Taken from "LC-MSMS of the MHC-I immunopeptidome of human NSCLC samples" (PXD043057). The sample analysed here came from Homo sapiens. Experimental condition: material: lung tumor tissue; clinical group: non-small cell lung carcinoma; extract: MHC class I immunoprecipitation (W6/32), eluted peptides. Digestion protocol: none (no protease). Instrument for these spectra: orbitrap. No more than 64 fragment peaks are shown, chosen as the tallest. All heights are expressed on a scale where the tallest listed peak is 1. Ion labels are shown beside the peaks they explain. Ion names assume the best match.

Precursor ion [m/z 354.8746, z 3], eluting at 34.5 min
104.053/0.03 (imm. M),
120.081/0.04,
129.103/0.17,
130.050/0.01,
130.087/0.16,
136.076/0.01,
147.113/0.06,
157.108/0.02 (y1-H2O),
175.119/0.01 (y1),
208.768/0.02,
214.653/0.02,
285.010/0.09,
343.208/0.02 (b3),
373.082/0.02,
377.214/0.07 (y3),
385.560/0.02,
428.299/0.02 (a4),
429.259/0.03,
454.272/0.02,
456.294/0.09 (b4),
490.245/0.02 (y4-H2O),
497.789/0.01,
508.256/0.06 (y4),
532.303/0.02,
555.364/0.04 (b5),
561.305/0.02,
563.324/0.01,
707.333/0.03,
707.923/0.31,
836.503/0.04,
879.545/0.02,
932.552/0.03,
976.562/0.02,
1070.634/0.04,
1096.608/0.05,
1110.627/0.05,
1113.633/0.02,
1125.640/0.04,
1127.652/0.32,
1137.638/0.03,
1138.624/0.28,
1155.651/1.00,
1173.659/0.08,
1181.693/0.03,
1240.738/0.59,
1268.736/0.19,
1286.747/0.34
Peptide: SRVIVMTTR
P(correct): 0.90
Mods: none; Chemical formula: C44H83N15O13S; Calculated monoisotopic mass: 1061.6015 Da; Mass error: +0.4 ppm; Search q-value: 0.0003